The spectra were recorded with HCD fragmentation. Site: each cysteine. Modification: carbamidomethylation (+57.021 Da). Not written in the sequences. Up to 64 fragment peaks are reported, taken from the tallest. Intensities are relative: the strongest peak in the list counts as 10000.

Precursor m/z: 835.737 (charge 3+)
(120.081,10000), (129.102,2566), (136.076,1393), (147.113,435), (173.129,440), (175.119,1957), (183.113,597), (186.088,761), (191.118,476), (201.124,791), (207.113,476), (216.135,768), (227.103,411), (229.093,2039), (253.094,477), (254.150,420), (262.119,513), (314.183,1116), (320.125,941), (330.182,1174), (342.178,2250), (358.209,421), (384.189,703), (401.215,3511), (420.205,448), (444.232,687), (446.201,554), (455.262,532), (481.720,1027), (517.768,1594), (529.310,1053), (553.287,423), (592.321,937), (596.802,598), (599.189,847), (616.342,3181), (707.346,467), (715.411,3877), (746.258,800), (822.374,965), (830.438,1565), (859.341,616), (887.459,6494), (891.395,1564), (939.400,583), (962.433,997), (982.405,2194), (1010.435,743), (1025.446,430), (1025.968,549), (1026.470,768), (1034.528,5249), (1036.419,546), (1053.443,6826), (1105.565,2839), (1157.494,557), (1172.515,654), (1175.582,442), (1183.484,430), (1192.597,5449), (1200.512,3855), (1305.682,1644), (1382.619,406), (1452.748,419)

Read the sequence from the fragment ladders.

The precursor at m/z 835.737 with charge 3+ has a neutral mass of 2504.189 Da.

y ladder (C-terminus first), start = water + proton (19.018):
y1 175.119: +156.101 = R
y3 401.215: +226.096 = a gap consistent with E + P
y4 529.310: +128.095 = K
y5 616.342: +87.032 = S
y6 715.411: +99.069 = V
y7 830.438: +115.027 = D
y8 887.459: +57.021 = G
y9 1034.528: +147.069 = F
y10 1105.565: +71.037 = A
y11 1192.597: +87.032 = S
y12 1305.682: +113.085 = L/I
y13 1452.748: +147.066 = F
Remaining mass between the last y ion and MH+: 1052.45 = residues left unassigned

b series, N-terminal residue first, counted from a proton (1.007):
b2 229.093: +228.086 = a gap consistent with M + P, or N + N
b3 342.178: +113.085 = L/I
b4 455.262: +113.084 = L/I
b5 592.321: +137.059 = H
b6 707.346: +115.025 = D
b7 822.374: +115.028 = D
b8 982.405: +160.031 = C(+57.02)
b9 1053.443: +71.038 = A
b10 1200.512: +147.069 = F

Combined: (228.086 Da)LLHDDCAFLSAFGDVSK(226.096 Da)R. These steps give only the mass of each gap. Read L as L or I.

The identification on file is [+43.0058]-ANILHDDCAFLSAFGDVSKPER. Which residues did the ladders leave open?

228.086: [+43.0058]-AN, 228.086 by calculation
226.096: PE, 226.095 by calculation
Its calculated mass is 2504.175 Da, and the precursor gives 2504.189.

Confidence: almost certain
Peak annotations:
175.119,y1
401.215,y3
529.310,y4
616.342,y5
715.411,y6
358.209,y6^2
830.438,y7
887.459,y8
444.232,y8^2
1034.528,y9
517.768,y9^2
1105.565,y10
553.287,y10^2
1192.597,y11
596.802,y11^2
1305.682,y12
1452.748,y13
1025.968,y18^2
229.093,b2
342.178,b3
455.262,b4
592.321,b5
707.346,b6
822.374,b7
982.405,b8
1053.443,b9
1200.512,b10
384.189,y3-NH3
1036.419,b9-NH3
1183.484,b10-NH3
1382.619,b12-H2O
314.183,a3
1025.446,a9
1172.515,a10
173.129,internal-LS-CO
183.113,internal-LS-H2O
201.124,internal-LS
216.135,internal-SK
227.103,internal-PE
253.094,internal-HD
320.125,internal-FGD
120.081,imm F
1026.470,y18^2 M+1